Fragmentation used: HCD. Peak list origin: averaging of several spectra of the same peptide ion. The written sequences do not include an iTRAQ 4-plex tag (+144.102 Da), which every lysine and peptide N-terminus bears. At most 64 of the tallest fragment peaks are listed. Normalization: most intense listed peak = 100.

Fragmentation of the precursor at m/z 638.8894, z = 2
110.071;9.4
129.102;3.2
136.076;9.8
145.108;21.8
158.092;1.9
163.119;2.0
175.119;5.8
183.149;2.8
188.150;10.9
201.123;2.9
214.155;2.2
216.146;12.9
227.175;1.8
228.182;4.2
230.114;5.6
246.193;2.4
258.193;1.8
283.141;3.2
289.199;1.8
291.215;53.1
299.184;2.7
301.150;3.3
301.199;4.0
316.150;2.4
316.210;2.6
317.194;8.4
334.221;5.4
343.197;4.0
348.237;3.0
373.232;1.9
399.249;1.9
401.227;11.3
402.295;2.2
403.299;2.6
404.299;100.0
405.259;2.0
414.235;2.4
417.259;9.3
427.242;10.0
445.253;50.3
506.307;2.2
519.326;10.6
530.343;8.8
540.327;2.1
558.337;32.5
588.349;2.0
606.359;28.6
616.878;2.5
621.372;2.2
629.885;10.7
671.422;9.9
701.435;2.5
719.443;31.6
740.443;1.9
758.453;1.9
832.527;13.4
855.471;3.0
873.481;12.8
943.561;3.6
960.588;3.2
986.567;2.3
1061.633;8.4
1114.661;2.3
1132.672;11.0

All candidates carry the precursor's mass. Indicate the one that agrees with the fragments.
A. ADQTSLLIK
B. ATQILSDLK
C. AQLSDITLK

(B)
b and y ions matched to peaks: 6 for A, 16 for B and 6 for C.

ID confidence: 0.99
Peaks accounted for:
* 404.299 = y2
* 291.215 = y1
* 445.253 = b3
* 558.337 = b4
* 719.443 = y5
* 606.359 = y4
* 145.108 = tag ion
* 832.527 = y6
* 216.146 = b1
* 873.481 = b7
* 188.150 = a1
* 629.885 = precursor-H2O 2+
* 519.326 = y3
* 427.242 = b3-H2O
* 671.422 = b5
* 417.259 = a3
* 530.343 = a4
* 1061.633 = y8
* 317.194 = b2
* 230.114 = internal-TQ
* 343.197 = internal-TQI
* 943.561 = y7-NH3
* 960.588 = y7
* 855.471 = b7-H2O
* 201.123 = internal-LS
* 299.184 = b2-H2O
* 701.435 = y5-H2O
* 316.150 = internal-LSD
* 986.567 = b8
* 540.327 = b4-H2O
* 588.349 = y4-H2O
* 740.443 = b6-H2O
* 758.453 = b6
* 227.175 = internal-IL
* 289.199 = a2